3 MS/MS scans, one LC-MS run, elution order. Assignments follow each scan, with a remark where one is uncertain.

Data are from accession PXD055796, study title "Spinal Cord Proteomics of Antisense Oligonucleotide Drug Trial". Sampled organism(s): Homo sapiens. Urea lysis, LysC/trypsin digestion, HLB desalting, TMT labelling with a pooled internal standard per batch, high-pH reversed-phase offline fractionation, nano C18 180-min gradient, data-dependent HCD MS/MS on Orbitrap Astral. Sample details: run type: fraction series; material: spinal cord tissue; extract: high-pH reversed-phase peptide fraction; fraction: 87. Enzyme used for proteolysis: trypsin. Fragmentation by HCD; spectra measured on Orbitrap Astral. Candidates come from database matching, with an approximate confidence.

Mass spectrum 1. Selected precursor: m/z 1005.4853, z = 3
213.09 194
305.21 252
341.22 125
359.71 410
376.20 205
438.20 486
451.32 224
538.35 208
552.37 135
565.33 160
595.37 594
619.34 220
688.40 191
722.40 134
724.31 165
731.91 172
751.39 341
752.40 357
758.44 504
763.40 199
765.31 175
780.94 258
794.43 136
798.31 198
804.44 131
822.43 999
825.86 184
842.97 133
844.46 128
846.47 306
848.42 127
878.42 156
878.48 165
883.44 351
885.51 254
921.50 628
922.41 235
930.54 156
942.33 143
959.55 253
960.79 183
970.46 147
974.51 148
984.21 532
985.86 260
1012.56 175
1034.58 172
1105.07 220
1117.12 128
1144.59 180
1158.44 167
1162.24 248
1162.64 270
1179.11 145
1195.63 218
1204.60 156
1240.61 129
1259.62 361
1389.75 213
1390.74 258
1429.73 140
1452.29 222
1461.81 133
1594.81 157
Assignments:
- y1, 451.32
- y2, 538.35
- y3, 595.37
- y4, 758.44
- y5, 921.50
- y6, 1034.58
- y8, 1162.64
- b2, 565.33
- b4, 751.39
- b5, 822.43
- b8, 1144.59
- b9, 1259.62
- b9-CH4SO, 1195.63
- int(PPQD), 438.20
- whole tag, 305.21
- b4 M+1, 752.40
Plausible peptides:
* [TMTpro]-M[Oxidation]LADAPPQDPSC[Carbamidomethyl]C[Carbamidomethyl]SGALYYGSK[TMTpro] selected as M+2	99%
Elemental formula: C117[13C]14H204N28[15N]4O42S3; Bonds covered: 12 of 21

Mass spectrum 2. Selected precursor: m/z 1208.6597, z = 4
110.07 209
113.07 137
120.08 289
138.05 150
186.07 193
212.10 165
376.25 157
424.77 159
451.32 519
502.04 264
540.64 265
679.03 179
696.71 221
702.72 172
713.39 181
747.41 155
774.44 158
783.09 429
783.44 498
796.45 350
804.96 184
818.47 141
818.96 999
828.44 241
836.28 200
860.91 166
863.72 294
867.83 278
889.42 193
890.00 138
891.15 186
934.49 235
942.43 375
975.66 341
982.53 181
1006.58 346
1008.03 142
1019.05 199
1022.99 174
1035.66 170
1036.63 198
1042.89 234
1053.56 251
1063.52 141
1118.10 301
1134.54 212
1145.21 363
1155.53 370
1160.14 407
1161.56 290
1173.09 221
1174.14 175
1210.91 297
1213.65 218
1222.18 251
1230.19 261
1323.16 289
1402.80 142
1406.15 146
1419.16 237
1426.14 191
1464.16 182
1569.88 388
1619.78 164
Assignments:
- y1, 451.32
- y6, 1006.58
- y12, 1569.88
- b10++, 783.44
- b11++, 818.96
- b14++, 982.53
- b16++, 1053.56
- b18++, 1174.14
- b2-NH3++, 424.77
- b10-H2O++, 774.44
- b19-NH3++, 1222.18
Plausible peptides:
* [TMTpro]-QK[TMTpro]GDTPASATAPTEAAQIISAAGDTLSVPAPAVQPEESLK[TMTpro] selected as M+1	60%

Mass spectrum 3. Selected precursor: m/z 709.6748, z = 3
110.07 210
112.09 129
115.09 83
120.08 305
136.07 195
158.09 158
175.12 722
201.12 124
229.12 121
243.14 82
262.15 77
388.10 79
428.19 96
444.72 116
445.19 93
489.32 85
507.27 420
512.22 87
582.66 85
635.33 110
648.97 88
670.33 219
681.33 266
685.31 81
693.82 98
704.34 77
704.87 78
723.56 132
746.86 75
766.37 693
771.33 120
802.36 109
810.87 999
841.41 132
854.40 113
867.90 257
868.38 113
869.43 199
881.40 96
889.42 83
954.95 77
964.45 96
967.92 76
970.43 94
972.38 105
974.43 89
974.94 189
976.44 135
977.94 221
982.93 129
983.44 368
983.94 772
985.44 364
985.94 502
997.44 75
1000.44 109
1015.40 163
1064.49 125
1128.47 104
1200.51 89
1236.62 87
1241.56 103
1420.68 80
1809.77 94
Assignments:
- y1, 175.12
- y5, 635.33
- y6, 766.37
- y7, 881.40
- y11++, 693.82
- y13++, 810.87
- y14++, 868.38
- b2, 507.27
- b3, 670.33
- b5, 869.43
- y1-NH3, 158.09
- y8-NH3, 1015.40
- y9-NH3, 1128.47
- y10-NH3, 1241.56
- y11-NH3++, 685.31
- y13-NH3++, 802.36
- int(MQNA), 445.19
- immonium R-NH3, 112.09
- immonium F, 120.08
- immonium Y, 136.07
Plausible peptides:
* [TMTpro]-SDYAQLLEDMQNAFR with a sodium ion in place of a proton (+21.982 Da); the site is not settled	90%